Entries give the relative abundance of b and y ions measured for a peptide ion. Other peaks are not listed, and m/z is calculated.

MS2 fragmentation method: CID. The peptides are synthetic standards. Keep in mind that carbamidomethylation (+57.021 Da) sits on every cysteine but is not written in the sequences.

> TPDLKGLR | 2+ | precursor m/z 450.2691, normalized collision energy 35
175.12	55	y1
199.11	91	b2
237.16	36	y4²⁺
278.16	19	b5²⁺
288.20	19	y2
293.71	248	y5²⁺
306.67	5	b6²⁺
314.13	174	b3
345.22	400	y3
351.22	902	y6²⁺
363.21	6	b7²⁺
399.75	999	y7²⁺
427.22	133	b4
473.32	393	y4
555.31	54	b5
586.40	515	y5
612.34	10	b6
701.43	327	y6
725.42	33	b7
798.48	35	y7

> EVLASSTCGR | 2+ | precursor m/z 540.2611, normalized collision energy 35
175.12	36	y1
229.12	160	b2
232.14	92	y2
290.63	11	y5²⁺
334.15	27	y6²⁺
342.20	144	b3
369.66	86	y7²⁺
392.17	208	y3
413.24	225	b4
426.21	642	y8²⁺
493.22	559	y4
500.27	146	b5
580.25	634	y5
587.30	76	b6
667.28	999	y6
688.35	39	b7
738.32	684	y7
848.38	32	b8
851.40	450	y8
905.40	20	b9
950.47	27	y9

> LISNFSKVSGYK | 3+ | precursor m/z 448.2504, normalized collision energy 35
147.11	1	y1
184.10	1	y3²⁺
227.18	72	b2
277.15	2	y5²⁺
310.18	1	y2
314.21	2	b3
367.20	2	y3
384.72	1	y7²⁺
395.73	1	b7²⁺
428.25	2	b4
454.23	3	y4
458.25	5	y8²⁺
488.78	1	b9²⁺
515.27	8	y9²⁺
517.29	1	b10²⁺
553.30	2	y5
558.79	999	y10²⁺
575.32	1	b5
598.82	1	b11²⁺
615.33	103	y11²⁺
662.35	1	b6
681.39	1	y6
768.43	1	y7
790.45	1	b7
889.51	1	b8
915.49	1	y8
1033.57	1	b10

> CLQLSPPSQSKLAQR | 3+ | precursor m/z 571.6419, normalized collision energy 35
175.12	14	y1
187.61	1	y3²⁺
244.15	2	y4²⁺
274.12	137	b2
303.18	4	y2
308.20	4	y5²⁺
351.72	5	y6²⁺
374.21	23	y3
402.18	207	b3
459.26	23	y8²⁺
487.30	45	y4
507.79	34	y9²⁺
515.26	172	b4
556.31	921	y10²⁺
599.83	948	y11²⁺
602.30	137	b5
615.39	3	y5
656.37	680	y12²⁺
670.36	13	b12²⁺
699.35	4	b6
702.43	15	y6
705.87	6	b13²⁺
720.40	999	y13²⁺
769.90	45	b14²⁺
776.94	26	y14²⁺
830.48	4	y7
883.43	161	b8
917.52	3	y8
1011.49	1	b9
1014.57	7	y9
1111.62	1	y10
1226.62	1	b11

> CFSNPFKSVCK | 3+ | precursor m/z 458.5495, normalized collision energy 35
147.11	36	y1
247.13	16	y4²⁺
307.14	39	y2
308.11	104	b2
311.17	58	y5²⁺
384.71	49	y6²⁺
395.14	27	b3
406.21	56	y3
433.23	420	y7²⁺
441.20	240	b7²⁺
484.72	20	b8²⁺
490.26	108	y8²⁺
493.24	243	y4
509.18	87	b4
533.77	999	y9²⁺
534.25	528	b9²⁺
606.23	59	b5
607.31	165	y10²⁺
614.27	48	b10²⁺
621.34	160	y5
753.30	47	b6
768.41	23	y6
865.46	20	y7
881.40	1	b7
968.43	4	b8
1067.50	17	b9

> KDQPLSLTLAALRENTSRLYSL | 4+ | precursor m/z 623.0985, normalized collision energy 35
219.13	50	y2
235.12	1	b4²⁺
244.13	12	b2
291.67	7	b5²⁺
326.19	15	y5²⁺
335.18	8	b6²⁺
369.71	9	y6²⁺
372.19	37	b3
391.72	14	b7²⁺
413.55	7	y10³⁺
420.23	14	y7²⁺
442.25	122	b8²⁺
451.25	6	y11³⁺
469.24	19	b4
469.95	41	b13³⁺
477.26	31	y8²⁺
495.28	14	y4
498.79	258	b9²⁺
534.31	283	b10²⁺
536.30	119	y14³⁺
541.78	40	y9²⁺
550.98	14	b15³⁺
569.83	183	b11²⁺
569.98	183	y15³⁺
582.32	57	b5
584.66	94	b16³⁺
607.68	85	y16³⁺
626.37	7	b12²⁺
636.69	11	y17³⁺
651.38	36	y5
665.70	60	b18³⁺
669.36	43	b6
674.38	9	y18³⁺
676.37	342	y11²⁺
703.40	246	b19³⁺
706.74	22	y19³⁺
711.89	573	y12²⁺
738.41	370	y6
747.41	999	y13²⁺
749.42	36	y20³⁺
768.94	23	b14²⁺
782.44	102	b7
803.95	300	y14²⁺
825.96	17	b15²⁺
839.46	76	y7
854.47	111	y15²⁺
876.49	22	b16²⁺
883.49	80	b8
911.02	14	y16²⁺
920.00	1	b17²⁺
953.51	7	y8
954.53	33	y17²⁺
996.57	23	b9
1054.59	1	b19²⁺
1059.60	1	y19²⁺
1067.61	3	b10
1082.55	11	y9
1123.63	2	y20²⁺
1138.65	3	b11
1179.64	1	b21²⁺
1181.14	1	y21²⁺

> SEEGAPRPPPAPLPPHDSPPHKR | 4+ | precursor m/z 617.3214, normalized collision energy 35
212.13	3	y5³⁺
217.08	49	b2
241.14	1	y6³⁺
269.17	1	y4²⁺
279.48	1	y7³⁺
303.21	1	y2
346.12	25	b3
357.52	6	y9³⁺
361.21	11	y6²⁺
364.17	3	b7²⁺
389.87	9	y10³⁺
403.15	4	b4
412.70	8	b8²⁺
427.57	4	y11³⁺
440.27	2	y3
459.92	82	y12³⁺
461.22	19	b9²⁺
474.18	57	b5
483.60	4	y13³⁺
509.75	21	b10²⁺
535.78	22	y9²⁺
537.33	9	y4
544.28	8	b16³⁺
545.27	49	b11²⁺
571.24	10	b6
580.65	91	y16³⁺
582.63	5	b17³⁺
584.30	77	y10²⁺
593.80	12	b12²⁺
611.64	7	b18³⁺
632.68	2	y17³⁺
634.38	46	y5
640.85	14	y11²⁺
643.99	3	b19³⁺
650.34	11	b13²⁺
665.03	577	y18³⁺
676.34	5	b20³⁺
688.71	29	y19³⁺
689.37	138	y12²⁺
698.86	6	b14²⁺
707.72	351	y20³⁺
721.41	17	y6
724.89	17	y13²⁺
727.34	33	b7
747.39	10	b15²⁺
750.73	999	y21³⁺
764.72	5	b22³⁺
773.42	48	y14²⁺
824.39	3	b8
836.44	4	y7
870.47	15	y16²⁺
873.43	16	b17²⁺
916.95	4	b18²⁺
921.44	1	b9
973.50	4	y8
1018.50	1	b10
1032.57	3	y19²⁺
1070.55	5	y9
1089.53	18	b11
1146.58	1	b22²⁺

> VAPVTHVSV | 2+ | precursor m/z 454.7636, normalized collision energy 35
171.11	48	b2
205.12	13	y2
221.13	1	y4²⁺
268.17	2	b3
303.17	1	b6²⁺
304.19	4	y3
321.18	2	y6²⁺
367.23	6	b4
369.71	999	y7²⁺
396.22	33	b8²⁺
405.23	21	y8²⁺
441.25	6	y4
468.28	1	b5
542.29	11	y5
605.34	5	b6
641.36	5	y6
704.41	14	b7
738.41	169	y7
791.44	11	b8
809.45	3	y8

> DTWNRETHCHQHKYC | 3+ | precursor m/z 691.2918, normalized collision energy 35
217.08	7	b2
304.14	1	y4²⁺
337.16	8	b5²⁺
342.11	274	y2
368.17	11	y5²⁺
401.68	2	b6²⁺
403.16	5	b3
436.70	53	y6²⁺
452.20	11	b7²⁺
470.21	188	y3
516.71	138	y7²⁺
517.20	138	b4
520.73	107	b8²⁺
585.24	71	y8²⁺
600.75	148	b9²⁺
607.27	193	y4
635.76	375	y9²⁺
669.28	185	b10²⁺
673.31	136	b5
700.29	25	y10²⁺
733.30	293	b11²⁺
735.32	57	y5
801.83	233	b12²⁺
802.35	525	b6
835.36	85	y12²⁺
865.88	999	b13²⁺
872.38	143	y6
903.40	123	b7
928.40	119	y13²⁺
947.41	91	b14²⁺
1032.41	68	y7
1040.45	185	b8
1169.47	6	y8
1200.49	58	b9
1337.54	42	b10
1399.56	1	y10
1465.60	36	b11
1602.66	2	b12

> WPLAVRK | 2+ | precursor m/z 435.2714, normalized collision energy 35
147.11	19	y1
237.16	2	y4²⁺
284.14	330	b2
293.71	233	y5²⁺
303.21	45	y2
342.23	987	y6²⁺
397.22	219	b3
402.28	217	y3
468.26	59	b4
473.32	349	y4
567.33	33	b5
586.40	999	y5
683.46	689	y6
723.43	105	b6

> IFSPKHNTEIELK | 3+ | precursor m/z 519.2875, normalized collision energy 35
147.11	1	y1
195.12	2	y3²⁺
251.67	3	y4²⁺
260.20	105	y2
261.16	105	b2
287.17	2	b5²⁺
316.19	5	y5²⁺
348.19	28	b3
366.71	4	y6²⁺
389.24	9	y3
423.73	11	y7²⁺
445.24	17	b4
463.25	19	b8²⁺
492.26	30	y8²⁺
502.32	75	y4
527.77	6	b9²⁺
556.31	45	y9²⁺
573.34	6	b5
584.31	13	b10²⁺
604.84	159	y10²⁺
631.37	31	y5
648.35	999	y11²⁺
648.83	999	b11²⁺
705.37	33	b12²⁺
710.40	6	b6
721.89	252	y12²⁺
732.41	16	y6
824.44	1	b7
846.46	9	y7
925.49	2	b8
983.52	15	y8
1054.53	1	b9
1167.62	1	b10
1296.66	1	b11

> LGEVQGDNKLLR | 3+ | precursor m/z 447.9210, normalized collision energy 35
144.61	2	y2²⁺
171.11	174	b2
175.12	17	y1
201.15	10	y3²⁺
265.19	9	y4²⁺
288.20	38	y2
300.16	133	b3
379.73	20	y6²⁺
399.22	85	b4
401.29	82	y3
471.24	7	b9²⁺
472.27	232	y8²⁺
521.80	532	y9²⁺
527.28	41	b5
529.38	14	y4
584.30	7	b6
584.32	7	b11²⁺
586.33	999	y10²⁺
614.84	860	y11²⁺
643.42	21	y5
699.33	96	b7
758.45	5	y6
813.37	3	b8
815.47	32	y7
941.47	5	b9
943.53	7	y8
1042.60	1	y9
1054.55	4	b10

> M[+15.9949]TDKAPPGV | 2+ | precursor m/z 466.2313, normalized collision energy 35
175.11	9	y2
249.09	174	b2
272.16	320	y3
282.13	6	b5²⁺
284.68	1	y6²⁺
330.65	128	b6²⁺
342.19	2	y7²⁺
364.12	50	b3
369.21	999	y4
379.18	228	b7²⁺
392.71	5	y8²⁺
407.69	224	b8²⁺
440.25	173	y5
492.21	151	b4
563.25	709	b5
568.35	97	y6
660.30	294	b6
683.37	356	y7
784.42	53	y8
814.38	105	b8